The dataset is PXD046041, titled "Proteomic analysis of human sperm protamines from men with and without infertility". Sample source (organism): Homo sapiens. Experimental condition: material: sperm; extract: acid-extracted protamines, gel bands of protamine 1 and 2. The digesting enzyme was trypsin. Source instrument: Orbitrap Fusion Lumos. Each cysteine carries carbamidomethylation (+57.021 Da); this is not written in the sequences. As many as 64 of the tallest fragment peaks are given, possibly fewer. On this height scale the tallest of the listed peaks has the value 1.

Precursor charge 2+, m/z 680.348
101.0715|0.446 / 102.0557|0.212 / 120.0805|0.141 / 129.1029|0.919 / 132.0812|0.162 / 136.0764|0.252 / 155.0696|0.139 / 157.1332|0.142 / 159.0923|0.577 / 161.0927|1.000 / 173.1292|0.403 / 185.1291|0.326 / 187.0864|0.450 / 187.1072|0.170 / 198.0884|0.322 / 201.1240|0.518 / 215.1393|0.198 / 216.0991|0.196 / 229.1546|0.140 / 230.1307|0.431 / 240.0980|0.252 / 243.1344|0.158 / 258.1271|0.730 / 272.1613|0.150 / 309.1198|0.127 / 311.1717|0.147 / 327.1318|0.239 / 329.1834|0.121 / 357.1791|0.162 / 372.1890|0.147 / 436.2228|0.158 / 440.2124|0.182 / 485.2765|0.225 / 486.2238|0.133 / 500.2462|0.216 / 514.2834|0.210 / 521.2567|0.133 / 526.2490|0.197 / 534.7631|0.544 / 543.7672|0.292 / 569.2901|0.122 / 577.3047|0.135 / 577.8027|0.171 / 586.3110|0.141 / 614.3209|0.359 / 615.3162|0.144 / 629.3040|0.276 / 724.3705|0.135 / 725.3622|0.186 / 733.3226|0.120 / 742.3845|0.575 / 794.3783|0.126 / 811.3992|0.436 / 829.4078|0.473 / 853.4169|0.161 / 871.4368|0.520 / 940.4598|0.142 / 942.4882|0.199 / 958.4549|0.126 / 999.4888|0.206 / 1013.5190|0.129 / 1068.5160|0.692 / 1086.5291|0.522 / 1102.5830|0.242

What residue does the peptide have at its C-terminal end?
Alanine, A.

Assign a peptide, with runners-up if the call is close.
AWKQDLEQSLAA
Confidence: firm
Other contenders: none found

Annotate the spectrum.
{"y2": 161.0927, "y10": 1102.5830, "b2": 258.1271, "b4": 514.2834, "b5": 629.3040, "b6": 742.3845, "b7": 871.4368, "b7++": 436.2228, "b8": 999.4888, "b8++": 500.2462, "b9": 1086.5291, "b9++": 543.7672, "y8-NH3": 829.4078, "b6-H2O": 724.3705, "b6-NH3": 725.3622, "b7-H2O": 853.4169, "b9-H2O": 1068.5160, "b9-H2O++": 534.7631, "a2": 230.1307, "internal LA-CO": 157.1332, "internal SL-CO": 173.1292, "internal LA": 185.1291, "internal QS-H2O": 198.0884, "internal SL": 201.1240, "internal LE-CO": 215.1393, "internal QS": 216.0991, "internal LE": 243.1344, "internal SLA": 272.1613, "internal QSL-H2O": 311.1717, "internal QSL": 329.1834, "internal QDL": 357.1791, "internal KQD": 372.1890, "internal KQDL": 485.2765, "internal QDLE": 486.2238, "immonium Q": 101.0715, "immonium E": 102.0557, "immonium W": 159.0923}